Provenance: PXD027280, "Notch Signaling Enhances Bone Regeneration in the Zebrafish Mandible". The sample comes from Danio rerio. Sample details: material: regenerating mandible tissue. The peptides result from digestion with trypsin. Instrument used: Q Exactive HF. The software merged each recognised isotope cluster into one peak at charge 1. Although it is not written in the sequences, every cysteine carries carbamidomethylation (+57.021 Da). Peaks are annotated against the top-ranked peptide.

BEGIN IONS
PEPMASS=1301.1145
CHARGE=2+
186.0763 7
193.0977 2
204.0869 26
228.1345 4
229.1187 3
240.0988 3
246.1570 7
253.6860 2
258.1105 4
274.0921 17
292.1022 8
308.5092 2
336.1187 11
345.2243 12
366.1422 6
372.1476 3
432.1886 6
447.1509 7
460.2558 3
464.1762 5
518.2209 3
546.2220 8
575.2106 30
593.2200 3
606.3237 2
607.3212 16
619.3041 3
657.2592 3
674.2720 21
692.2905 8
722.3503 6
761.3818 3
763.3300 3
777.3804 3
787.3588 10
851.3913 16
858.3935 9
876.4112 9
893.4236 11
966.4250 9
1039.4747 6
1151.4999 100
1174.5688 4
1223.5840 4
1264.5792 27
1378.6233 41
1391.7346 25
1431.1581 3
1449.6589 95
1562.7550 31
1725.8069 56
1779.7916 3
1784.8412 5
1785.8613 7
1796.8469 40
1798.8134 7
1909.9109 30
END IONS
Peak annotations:
y2 +AR 246.16
y3 +V 345.22
y4 +D 460.26
y5 +F 607.32
y6 +D 722.35
y7 +E 851.39
y8 +D 966.43
y10 +GQ 1151.50
y11 +I 1264.58
y12 +N 1378.62
y13 +A 1449.66
y14 +L 1562.76
y15 +Y 1725.81
y16 +A 1796.85
y17 +I 1909.91
b2 +EQ 258.11
b5 +GYD 593.22
b6 +V 692.29
b8 +IA 876.41
b9 +Y 1039.47
b11 +LA 1223.58
b2-H2O 240.10
b5-H2O 575.21
b6-H2O 674.27
b7-H2O 787.36
b8-H2O 858.39
int NI 228.13
int GYD 336.12
int QGYD 464.18
Interpretation: EQGYDVIAYLANIGQDEDFDVAR, 99%
PTMs: none | Elemental formula: C114H169N29O41 | Calculated monoisotopic mass: 2600.2031 Da | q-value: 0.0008 | Stretches of unproven order: E1-Q2, G3-D5, G14-Q15, A22-R23